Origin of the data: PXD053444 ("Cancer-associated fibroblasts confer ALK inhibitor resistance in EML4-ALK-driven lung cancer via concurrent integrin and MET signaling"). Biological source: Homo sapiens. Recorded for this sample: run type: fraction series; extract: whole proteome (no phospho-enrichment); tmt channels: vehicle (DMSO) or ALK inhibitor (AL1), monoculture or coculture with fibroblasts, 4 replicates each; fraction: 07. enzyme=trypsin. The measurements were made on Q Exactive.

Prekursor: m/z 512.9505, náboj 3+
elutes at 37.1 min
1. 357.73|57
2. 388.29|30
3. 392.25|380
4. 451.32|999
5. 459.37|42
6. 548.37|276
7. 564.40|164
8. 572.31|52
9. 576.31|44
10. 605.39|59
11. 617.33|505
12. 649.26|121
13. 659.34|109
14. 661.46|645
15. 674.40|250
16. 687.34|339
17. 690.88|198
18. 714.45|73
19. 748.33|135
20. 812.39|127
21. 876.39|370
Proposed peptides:
  [Acetyl]-M[Oxidation]DTSRVQPIK[TMTpro] (99%)
Modified residues: acetylation on the N-terminus, oxidation on M1 and a TMTpro tag on K10 | Precursor mass error: -0.4 ppm | Share of listed intensity explained: 56% | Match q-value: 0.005 | Protein's organism: Homo sapiens | Precursor neutral mass: 1535.830 Da | Order not shown by the fragments: D2-R5
Matched peaks:
1. 357.73|57 ?
2. 388.29|30 ?
3. 392.25|380 ?
4. 451.32|999 y1
5. 459.37|42 ?
6. 548.37|276 ?
7. 564.40|164 y2
8. 572.31|52 ?
9. 576.31|44 ?
10. 605.39|59 ?
11. 617.33|505 ?
12. 649.26|121 b5
13. 659.34|109 ?
14. 661.46|645 y3
15. 674.40|250 y9²⁺
16. 687.34|339 ?
17. 690.88|198 ?
18. 714.45|73 ?
19. 748.33|135 b6
20. 812.39|127 b7-CH4SO
21. 876.39|370 b7